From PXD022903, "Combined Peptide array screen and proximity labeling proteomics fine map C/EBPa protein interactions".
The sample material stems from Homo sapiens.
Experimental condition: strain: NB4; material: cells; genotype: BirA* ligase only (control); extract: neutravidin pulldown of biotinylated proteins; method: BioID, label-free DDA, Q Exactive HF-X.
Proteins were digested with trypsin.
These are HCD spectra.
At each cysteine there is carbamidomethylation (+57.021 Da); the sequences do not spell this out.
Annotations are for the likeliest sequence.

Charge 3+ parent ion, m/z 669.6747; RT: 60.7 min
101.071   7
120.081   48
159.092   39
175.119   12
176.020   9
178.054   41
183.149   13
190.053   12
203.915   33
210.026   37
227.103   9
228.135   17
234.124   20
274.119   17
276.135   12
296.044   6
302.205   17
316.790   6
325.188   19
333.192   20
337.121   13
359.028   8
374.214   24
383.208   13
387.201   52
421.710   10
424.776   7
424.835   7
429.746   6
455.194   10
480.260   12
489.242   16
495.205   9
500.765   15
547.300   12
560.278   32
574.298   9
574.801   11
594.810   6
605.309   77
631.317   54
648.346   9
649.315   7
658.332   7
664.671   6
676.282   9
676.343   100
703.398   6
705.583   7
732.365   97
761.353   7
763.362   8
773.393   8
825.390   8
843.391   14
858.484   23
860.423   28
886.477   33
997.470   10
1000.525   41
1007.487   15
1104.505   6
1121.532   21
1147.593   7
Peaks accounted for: [(175.12, "y_1 +R"), (374.21, "y_3 +QA"), (489.24, "y_4 +D"), (560.28, "y_5 +A"), (631.32, "y_6 +A"), (732.37, "y_7 +T"), (860.42, "y_8 +Q"), (1007.49, "y_9 +F"), (1121.53, "y_10 +N"), (547.30, "b_5"), (676.34, "b_6 +E"), (773.39, "b_7 +P"), (387.20, "b_7++"), (886.48, "b_8 +I"), (1000.53, "b_9 +N"), (500.77, "b_9++"), (1147.59, "b_10 +F"), (574.30, "b_10++"), (843.39, "y_8-NH3"), (421.71, "y_8-H2O++"), (1104.51, "y_10-NH3"), (658.33, "b_6-H2O"), (648.35, "a_6"), (858.48, "a_8"), (227.10, "internal-EP"), (228.14, "internal-IN"), (276.14, "internal-FQ"), (325.19, "internal-PIN"), (101.07, "immonium Q"), (120.08, "immonium F"), (574.80, "b_10++ isotope")]
Best match: YRGGLEPINFQTAADQAR (99%)
PTMs: none
Calculated mass: 2005.9970 Da
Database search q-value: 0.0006
Source protein: Ovalbumin (SERPINB14, P01012)
Organism: Gallus gallus
Precursor neutral mass: 2006.002 Da
Cleavage: one end was not made by the enzyme